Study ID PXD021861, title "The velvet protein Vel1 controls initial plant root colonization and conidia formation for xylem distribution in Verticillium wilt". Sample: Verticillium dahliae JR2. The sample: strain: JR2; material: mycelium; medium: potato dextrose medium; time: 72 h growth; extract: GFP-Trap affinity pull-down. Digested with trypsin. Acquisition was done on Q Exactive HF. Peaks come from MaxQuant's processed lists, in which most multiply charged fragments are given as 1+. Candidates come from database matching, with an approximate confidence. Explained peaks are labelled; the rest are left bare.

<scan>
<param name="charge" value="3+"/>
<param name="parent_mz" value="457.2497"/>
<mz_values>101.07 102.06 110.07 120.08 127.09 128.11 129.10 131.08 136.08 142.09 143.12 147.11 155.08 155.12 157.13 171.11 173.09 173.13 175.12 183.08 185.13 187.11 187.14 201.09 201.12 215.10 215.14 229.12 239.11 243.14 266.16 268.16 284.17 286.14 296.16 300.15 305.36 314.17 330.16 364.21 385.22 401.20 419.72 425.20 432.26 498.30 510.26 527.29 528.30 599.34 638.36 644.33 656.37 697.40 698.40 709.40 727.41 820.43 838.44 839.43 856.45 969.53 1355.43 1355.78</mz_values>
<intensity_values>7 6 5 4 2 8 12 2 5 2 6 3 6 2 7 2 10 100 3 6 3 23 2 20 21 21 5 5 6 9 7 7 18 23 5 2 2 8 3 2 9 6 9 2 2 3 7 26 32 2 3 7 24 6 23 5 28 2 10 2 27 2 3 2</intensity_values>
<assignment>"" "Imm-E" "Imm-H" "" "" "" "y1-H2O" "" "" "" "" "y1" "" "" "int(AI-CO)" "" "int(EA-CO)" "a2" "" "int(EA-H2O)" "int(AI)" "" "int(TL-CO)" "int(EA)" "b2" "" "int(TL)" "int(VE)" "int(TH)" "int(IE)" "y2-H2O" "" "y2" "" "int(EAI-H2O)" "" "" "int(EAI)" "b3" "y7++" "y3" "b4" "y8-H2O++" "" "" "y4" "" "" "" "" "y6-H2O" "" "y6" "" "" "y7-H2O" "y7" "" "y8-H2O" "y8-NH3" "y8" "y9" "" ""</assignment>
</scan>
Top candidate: TVEAIEAGTLTHK - firm
Mods: none | Elemental formula: C59H100N16O21 | Precursor error: +1.7 ppm | Backbone bonds with an ion: 10 of 12